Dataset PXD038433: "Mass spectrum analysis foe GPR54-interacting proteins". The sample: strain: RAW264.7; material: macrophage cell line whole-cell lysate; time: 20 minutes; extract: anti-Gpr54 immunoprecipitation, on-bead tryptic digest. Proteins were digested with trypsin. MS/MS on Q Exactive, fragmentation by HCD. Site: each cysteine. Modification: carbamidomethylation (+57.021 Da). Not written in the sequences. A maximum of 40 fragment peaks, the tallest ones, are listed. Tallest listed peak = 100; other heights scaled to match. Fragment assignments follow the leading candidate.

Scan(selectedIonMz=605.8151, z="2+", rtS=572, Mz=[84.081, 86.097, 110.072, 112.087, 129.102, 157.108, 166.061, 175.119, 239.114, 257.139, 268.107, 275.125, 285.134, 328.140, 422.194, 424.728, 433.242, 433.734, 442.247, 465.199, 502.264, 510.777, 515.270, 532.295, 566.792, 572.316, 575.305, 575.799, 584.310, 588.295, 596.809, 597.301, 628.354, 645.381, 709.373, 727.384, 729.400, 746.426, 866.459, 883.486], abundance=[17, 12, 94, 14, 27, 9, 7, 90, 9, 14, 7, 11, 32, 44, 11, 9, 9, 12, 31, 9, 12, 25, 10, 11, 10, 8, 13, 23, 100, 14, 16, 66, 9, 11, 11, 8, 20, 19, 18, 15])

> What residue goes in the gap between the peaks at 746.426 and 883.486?
The spacing comes out at 137.060. That corresponds to histidine (H), residue mass 137.059.

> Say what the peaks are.
- L/I immonium, 86.097
- H immonium, 110.072
- R-17 immonium, 112.087
- y1-18, 157.108
- y1, 175.119
- internal HT, 239.114
- internal HH, 275.125
- b2, 328.140
- y8-18^2, 433.242
- y8-17^2, 433.734
- y8^2, 442.247
- b3, 465.199
- y9-17^2, 502.264
- y9^2, 510.777
- y5-17, 515.270
- y5, 532.295
- p-18^2, 596.809
- p-17^2, 597.301
- y6-17, 628.354
- y6, 645.381
- y7-17, 729.400
- y7, 746.426
- y8-17, 866.459
- y8, 883.486

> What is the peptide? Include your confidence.
(carb)-FHHTIGGSRR
Assignment confidence: probable, 85%
Alternatives: none of these, outside chance, 15%

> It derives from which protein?
Large ribosomal subunit protein eL15 (Rpl15, Q9CZM2), residues 180 to 189.